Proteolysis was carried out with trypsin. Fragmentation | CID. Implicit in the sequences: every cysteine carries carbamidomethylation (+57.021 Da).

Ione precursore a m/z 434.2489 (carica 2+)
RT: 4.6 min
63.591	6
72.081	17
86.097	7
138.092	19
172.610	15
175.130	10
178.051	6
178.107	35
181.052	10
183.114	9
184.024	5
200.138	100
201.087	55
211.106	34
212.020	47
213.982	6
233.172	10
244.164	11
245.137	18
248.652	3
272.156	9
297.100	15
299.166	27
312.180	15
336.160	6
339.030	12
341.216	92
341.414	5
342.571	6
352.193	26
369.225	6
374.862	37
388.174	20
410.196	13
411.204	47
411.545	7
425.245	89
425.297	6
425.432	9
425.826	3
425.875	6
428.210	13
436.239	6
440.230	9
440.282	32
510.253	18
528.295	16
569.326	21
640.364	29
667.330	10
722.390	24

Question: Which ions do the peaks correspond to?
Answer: 200.138: a2, 341.216: y3, 425.245: precursor-18^2, 201.087: int. AE, 211.106: b2-17, 440.282: y4, 640.364: y6, 299.166: b3, 722.390: y7-17, 569.326: y5, 510.253: b5-17, 72.081: imm V, 428.210: b4, 410.196: b4-18, 244.164: y2

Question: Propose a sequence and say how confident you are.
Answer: QVAEVPPK [0.98]

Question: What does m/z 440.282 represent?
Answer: m/z 440.282 is due to y4, that is, the last 4 residues (VPPK), charge 1+.

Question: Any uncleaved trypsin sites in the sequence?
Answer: No, none.